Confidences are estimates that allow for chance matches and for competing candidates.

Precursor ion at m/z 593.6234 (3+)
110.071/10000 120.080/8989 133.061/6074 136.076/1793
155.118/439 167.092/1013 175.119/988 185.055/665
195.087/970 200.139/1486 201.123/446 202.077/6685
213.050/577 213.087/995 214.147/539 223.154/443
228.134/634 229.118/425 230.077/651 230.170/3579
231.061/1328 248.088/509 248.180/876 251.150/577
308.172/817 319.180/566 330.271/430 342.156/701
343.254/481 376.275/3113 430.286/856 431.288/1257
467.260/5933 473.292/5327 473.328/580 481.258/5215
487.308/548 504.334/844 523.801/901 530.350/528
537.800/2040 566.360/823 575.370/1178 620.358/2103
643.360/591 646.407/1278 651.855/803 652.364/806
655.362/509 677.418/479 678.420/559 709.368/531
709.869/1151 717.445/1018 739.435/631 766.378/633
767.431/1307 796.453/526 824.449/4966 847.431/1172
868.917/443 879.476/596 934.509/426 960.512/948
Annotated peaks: 133.061 [y1], 248.088 [y2], 473.292 [b2], 620.358 [b3], 767.431 [b4], 824.449 [b5], 481.258 [b6 2+], 537.800 [b7 2+], 651.855 [b9 2+], 709.368 [b10 2+], 230.077 [y2-H2O], 231.061 [y2-NH3], 330.271 [a1], 739.435 [a4], 796.453 [a5], 167.092 [int. GH-CO], 195.087 [int. GH], 201.123 [int. LD-CO], 223.154 [int. HL-CO], 229.118 [int. LD], 251.150 [int. HL], 308.172 [int. GHL], 342.156 [int. FGH], 110.071 [immonium H], 120.080 [immonium F], 230.170 [tag ion]
Peptide call: K[+229.1629]DFFGHLLDDNDN (95%)
Chemical formula: C76[13C]4H116N19[15N]O26
Monoisotopic mass: 1777.8474 Da
Share of listed intensity explained: 58%
From protein: GTP cyclohydrolase-2 (ribA, A0A411DSF4)
Residues: 186-198

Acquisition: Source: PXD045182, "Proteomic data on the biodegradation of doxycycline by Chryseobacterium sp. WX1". Organism of origin: Chryseobacterium sp. P567. Proteins were digested with trypsin. Mass spectrometer Orbitrap Exploris 480, fragmentation HCD.